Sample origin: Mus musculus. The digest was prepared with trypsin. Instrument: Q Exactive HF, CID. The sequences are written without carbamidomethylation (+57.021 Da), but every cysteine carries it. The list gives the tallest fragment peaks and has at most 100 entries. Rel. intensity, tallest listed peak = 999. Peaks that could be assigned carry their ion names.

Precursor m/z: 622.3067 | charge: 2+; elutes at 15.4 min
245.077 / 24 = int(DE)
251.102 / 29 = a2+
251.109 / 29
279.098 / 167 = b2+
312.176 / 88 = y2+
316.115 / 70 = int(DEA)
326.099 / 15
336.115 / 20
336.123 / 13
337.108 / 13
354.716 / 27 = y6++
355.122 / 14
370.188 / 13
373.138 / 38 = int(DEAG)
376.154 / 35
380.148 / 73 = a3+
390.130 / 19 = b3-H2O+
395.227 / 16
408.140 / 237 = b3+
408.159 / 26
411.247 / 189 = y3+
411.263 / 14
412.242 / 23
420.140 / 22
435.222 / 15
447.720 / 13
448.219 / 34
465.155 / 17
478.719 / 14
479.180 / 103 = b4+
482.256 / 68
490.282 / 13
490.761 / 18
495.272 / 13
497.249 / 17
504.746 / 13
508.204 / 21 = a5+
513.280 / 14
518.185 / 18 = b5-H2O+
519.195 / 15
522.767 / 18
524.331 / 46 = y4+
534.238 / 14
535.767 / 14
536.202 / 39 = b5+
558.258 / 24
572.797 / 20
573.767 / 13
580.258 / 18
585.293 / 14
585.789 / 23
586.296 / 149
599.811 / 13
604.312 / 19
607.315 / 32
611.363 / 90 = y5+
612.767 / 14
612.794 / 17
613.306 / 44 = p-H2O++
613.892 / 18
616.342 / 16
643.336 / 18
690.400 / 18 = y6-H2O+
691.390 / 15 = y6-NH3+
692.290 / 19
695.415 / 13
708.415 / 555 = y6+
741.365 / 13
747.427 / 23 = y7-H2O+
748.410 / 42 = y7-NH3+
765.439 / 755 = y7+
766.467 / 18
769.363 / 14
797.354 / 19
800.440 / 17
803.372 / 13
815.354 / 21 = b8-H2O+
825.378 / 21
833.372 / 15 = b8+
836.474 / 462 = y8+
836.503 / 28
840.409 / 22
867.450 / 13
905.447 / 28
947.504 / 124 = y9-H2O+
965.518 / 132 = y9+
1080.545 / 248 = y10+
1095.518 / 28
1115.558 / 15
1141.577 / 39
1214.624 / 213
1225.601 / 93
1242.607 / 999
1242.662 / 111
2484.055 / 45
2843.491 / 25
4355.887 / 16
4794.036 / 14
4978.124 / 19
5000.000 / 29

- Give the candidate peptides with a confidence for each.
  #1 YDEAGPSIVHR	99%